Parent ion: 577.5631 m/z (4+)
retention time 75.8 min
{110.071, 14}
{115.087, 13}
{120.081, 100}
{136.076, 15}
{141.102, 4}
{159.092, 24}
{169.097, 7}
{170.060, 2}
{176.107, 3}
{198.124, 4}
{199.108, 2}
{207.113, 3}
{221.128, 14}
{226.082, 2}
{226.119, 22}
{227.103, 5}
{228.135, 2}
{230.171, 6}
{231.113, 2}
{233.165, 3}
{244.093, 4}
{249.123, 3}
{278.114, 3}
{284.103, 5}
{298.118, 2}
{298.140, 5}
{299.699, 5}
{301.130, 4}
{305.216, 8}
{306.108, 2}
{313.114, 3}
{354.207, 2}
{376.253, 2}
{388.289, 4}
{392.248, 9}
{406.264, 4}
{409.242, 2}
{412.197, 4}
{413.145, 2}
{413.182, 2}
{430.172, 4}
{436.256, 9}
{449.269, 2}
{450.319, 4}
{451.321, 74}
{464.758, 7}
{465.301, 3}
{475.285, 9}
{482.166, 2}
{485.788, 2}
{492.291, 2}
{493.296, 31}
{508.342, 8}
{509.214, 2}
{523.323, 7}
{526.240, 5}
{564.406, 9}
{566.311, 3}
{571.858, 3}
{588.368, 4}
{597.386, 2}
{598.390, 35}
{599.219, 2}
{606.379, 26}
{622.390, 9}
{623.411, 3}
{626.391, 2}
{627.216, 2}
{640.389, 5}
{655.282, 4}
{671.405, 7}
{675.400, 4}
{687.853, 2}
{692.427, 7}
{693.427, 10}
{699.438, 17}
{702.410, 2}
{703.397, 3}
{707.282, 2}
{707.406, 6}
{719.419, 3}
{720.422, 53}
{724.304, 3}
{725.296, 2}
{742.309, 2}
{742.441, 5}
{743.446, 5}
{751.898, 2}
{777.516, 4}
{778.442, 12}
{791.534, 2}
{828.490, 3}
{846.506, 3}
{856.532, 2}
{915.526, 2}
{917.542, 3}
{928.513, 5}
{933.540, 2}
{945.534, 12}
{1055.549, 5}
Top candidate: (tmtpro)-STLNPQWNESFTFK(tmtpro) 0.99
Modified residues: a TMTpro tag on the N-terminus and a TMTpro tag on K14
Monoisotopic mass: 2306.2192 Da
Precursor mass error: +1.8 ppm
Share of listed intensity explained: 65%
Bond coverage: 10 of 13
Species: Homo sapiens
Residues the ladder does not order: P5-Q6, W7-E9
Matched peaks: 120.08 [imm. F], 159.09 [imm. W], 198.12 [int. PQ-CO], 221.13 [int. FT-CO], 226.08 [int. NE-H2O], 226.12 [int. PQ], 228.14 [int. LN], 231.11 [int. FT-H2O], 244.09 [int. NE], 249.12 [int. FT], 299.70 [y2++], 301.13 [int. WN], 305.22 [intact tag], 392.25 [b1+], 412.20 [int. PQW], 430.17 [int. WNE], 451.32 [y1+], 465.30 [a2+], 475.29 [b2-H2O+], 493.30 [b2+], 526.24 [int. NPQW], 588.37 [b3-H2O+], 598.39 [y2+], 606.38 [b3+], 655.28 [int. PQWNE], 692.43 [a4+], 699.44 [y3+], 702.41 [b4-H2O+], 703.40 [b4-NH3+], 720.42 [b4+], 828.49 [y4-H2O+], 846.51 [y4+], 915.53 [y5-H2O+], 917.54 [a6+], 928.51 [b6-NH3+], 933.54 [y5+], 945.53 [b6+]

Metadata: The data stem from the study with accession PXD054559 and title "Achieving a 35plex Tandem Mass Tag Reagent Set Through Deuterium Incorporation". The sample material stems from Homo sapiens. Protease used: trypsin. Fragmentation | HCD.